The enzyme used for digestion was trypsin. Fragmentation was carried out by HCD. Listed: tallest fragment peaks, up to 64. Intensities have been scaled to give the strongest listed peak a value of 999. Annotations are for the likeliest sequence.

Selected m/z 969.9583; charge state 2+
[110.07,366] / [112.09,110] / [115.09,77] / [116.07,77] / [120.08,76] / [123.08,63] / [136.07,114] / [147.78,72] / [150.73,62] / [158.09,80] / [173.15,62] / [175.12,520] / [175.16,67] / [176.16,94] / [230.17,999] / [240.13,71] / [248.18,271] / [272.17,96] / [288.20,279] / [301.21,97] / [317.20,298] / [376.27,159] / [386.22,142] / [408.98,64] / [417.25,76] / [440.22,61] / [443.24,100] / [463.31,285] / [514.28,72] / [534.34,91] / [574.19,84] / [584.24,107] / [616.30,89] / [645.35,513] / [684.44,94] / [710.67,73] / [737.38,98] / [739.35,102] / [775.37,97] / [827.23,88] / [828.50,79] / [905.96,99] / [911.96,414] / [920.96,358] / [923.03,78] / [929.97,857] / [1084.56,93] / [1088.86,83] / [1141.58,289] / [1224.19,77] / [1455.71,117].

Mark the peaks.
175.12 [y1 +R] | 288.20 [y2 +L] | 417.25 [y3 +E] | 645.35 [y5 +VE] | 1084.56 [y10] | 1141.58 [y11 +G] | 1455.71 [y15] | 317.20 [b1 +(+229.16)-S] | 158.09 [y1-NH3] | 386.22 [b2-H3PO4] | 443.24 [b3-H3PO4] | 514.28 [b4-H3PO4] | 920.96 [parent-H3PO4^2] | 112.09 [immonium R-NH3] | 230.17 [intact tag]

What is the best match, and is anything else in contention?
(+229.16)-SS(+79.97)GAGEGPGGLDVEELR (0.98)

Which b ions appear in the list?
b1.